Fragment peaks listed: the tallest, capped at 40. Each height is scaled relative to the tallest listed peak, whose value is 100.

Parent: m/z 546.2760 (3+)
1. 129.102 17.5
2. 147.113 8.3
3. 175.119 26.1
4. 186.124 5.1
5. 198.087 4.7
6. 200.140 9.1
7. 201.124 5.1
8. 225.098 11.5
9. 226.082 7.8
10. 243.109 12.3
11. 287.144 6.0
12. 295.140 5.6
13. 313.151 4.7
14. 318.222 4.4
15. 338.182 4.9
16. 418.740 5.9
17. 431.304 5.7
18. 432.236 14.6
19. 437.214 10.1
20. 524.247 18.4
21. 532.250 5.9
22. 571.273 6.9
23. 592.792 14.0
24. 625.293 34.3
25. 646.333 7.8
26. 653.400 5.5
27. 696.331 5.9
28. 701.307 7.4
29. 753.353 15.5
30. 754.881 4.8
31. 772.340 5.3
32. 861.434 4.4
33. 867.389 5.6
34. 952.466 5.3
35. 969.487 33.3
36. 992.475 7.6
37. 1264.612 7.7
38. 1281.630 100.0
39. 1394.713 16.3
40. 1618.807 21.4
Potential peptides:
* QNLPSQPNPNESRR (prob. 0.90)
Modified residues: none
Chemical formula: C66H109N25O24
Theoretical neutral mass: 1635.8077 Da
Mass error: -1.0 ppm
Explained intensity: 56%
Bond coverage: 6 of 13
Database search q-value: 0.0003
Source protein: Cytoplasmic 60S subunit biogenesis factor REH1 (REH1, Q06709)
Position in protein: 363-376
Protein's organism: Saccharomyces cerevisiae
Observed mass: 1635.806 Da
What each peak is:
1. 129.102 17.5 <none>
2. 147.113 8.3 <none>
3. 175.119 26.1 <y1>
4. 186.124 5.1 <none>
5. 198.087 4.7 <none>
6. 200.140 9.1 <none>
7. 201.124 5.1 <none>
8. 225.098 11.5 <b2-H2O>
9. 226.082 7.8 <b2-NH3>
10. 243.109 12.3 <b2>
11. 287.144 6.0 <none>
12. 295.140 5.6 <int PSQ-H2O>
13. 313.151 4.7 <int PSQ>
14. 318.222 4.4 <none>
15. 338.182 4.9 <b3-H2O>
16. 418.740 5.9 <none>
17. 431.304 5.7 <none>
18. 432.236 14.6 <none>
19. 437.214 10.1 <int QPNP>
20. 524.247 18.4 <int PSQPN>
21. 532.250 5.9 <none>
22. 571.273 6.9 <none>
23. 592.792 14.0 <y10++>
24. 625.293 34.3 <none>
25. 646.333 7.8 <none>
26. 653.400 5.5 <none>
27. 696.331 5.9 <none>
28. 701.307 7.4 <none>
29. 753.353 15.5 <none>
30. 754.881 4.8 <y13++>
31. 772.340 5.3 <none>
32. 861.434 4.4 <none>
33. 867.389 5.6 <none>
34. 952.466 5.3 <y8-NH3>
35. 969.487 33.3 <y8>
36. 992.475 7.6 <none>
37. 1264.612 7.7 <y11-NH3>
38. 1281.630 100.0 <y11>
39. 1394.713 16.3 <y12>
40. 1618.807 21.4 <none>

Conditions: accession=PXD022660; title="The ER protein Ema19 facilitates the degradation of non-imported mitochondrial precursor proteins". The study's record names Chlamydomonas reinhardtii and Saccharomyces cerevisiae. Recorded for this sample: material: cell lysate; medium: full medium with 2% glucose; extract: GFP-Trap co-immunoprecipitation, on-bead tryptic digest. Digested with trypsin. What were the spectra measured on? Q Exactive HF. Fragment peaks have been charge-reduced to 1+ wherever their charge could be determined.